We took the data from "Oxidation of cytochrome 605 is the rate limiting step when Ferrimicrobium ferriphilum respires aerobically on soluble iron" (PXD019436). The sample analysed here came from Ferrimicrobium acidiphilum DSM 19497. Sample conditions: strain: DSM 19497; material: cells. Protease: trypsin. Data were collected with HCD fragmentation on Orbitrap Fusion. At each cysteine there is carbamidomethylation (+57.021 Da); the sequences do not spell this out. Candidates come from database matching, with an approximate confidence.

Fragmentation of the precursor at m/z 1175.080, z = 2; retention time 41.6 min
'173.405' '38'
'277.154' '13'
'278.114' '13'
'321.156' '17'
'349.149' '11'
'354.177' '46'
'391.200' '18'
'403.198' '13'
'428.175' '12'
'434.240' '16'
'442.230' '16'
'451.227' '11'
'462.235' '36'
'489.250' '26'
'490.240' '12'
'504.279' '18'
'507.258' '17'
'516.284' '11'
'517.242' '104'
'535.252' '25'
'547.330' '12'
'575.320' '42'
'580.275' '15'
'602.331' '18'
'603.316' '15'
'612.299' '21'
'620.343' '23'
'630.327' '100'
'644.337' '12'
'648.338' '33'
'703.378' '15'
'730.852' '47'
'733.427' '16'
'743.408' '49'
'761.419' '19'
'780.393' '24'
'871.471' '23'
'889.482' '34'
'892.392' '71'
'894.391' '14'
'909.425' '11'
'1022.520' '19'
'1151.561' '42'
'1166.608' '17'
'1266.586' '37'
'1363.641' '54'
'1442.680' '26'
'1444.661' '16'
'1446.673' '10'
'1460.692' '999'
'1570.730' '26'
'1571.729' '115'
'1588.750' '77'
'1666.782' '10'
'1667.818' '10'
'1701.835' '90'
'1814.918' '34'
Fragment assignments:
m/z 451.227: y3 +EFR
m/z 580.275: y4 +E
m/z 780.393: y6 +TV
m/z 909.425: y7 +E
m/z 1022.520: y8 +L
m/z 1151.561: y9 +E
m/z 1266.586: y10 +D
m/z 1363.641: y11 +P
m/z 1460.692: y12 +P
m/z 730.852: y12++
m/z 1588.750: y13 +Q
m/z 1701.835: y14 +L
m/z 1814.918: y15 +L
m/z 535.252: b6
m/z 648.338: b7 +L
m/z 761.419: b8 +L
m/z 889.482: b9 +Q
m/z 1442.680: y12-H2O
m/z 1570.730: y13-H2O
m/z 1571.729: y13-NH3
m/z 354.177: b5-H2O
m/z 517.242: b6-H2O
m/z 630.327: b7-H2O
m/z 743.408: b8-H2O
m/z 871.471: b9-H2O
m/z 507.258: a6
m/z 620.343: a7
m/z 733.427: a8
m/z 277.154: int. YL
m/z 278.114: int. GGY
m/z 349.149: int. AGGY
m/z 391.200: int. GGYL
Possible sequences:
1. SVAGGYLLQPPDELETVEEFR	99%
Modifications: none | Theoretical neutral mass: 2348.1536 Da | Share of listed intensity explained: 81% | Backbone bonds with an ion: 12 of 20 | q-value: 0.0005 | From protein: Bifunctional purine biosynthesis protein PurH (purH, A0A0D8FSY9) | Protein positions: 351-371 | Organism: Ferrimicrobium acidiphilum | Observed mass: 2348.145 Da | Order not fixed by the main ion series: S1-Y6, T16-V17, E19-R21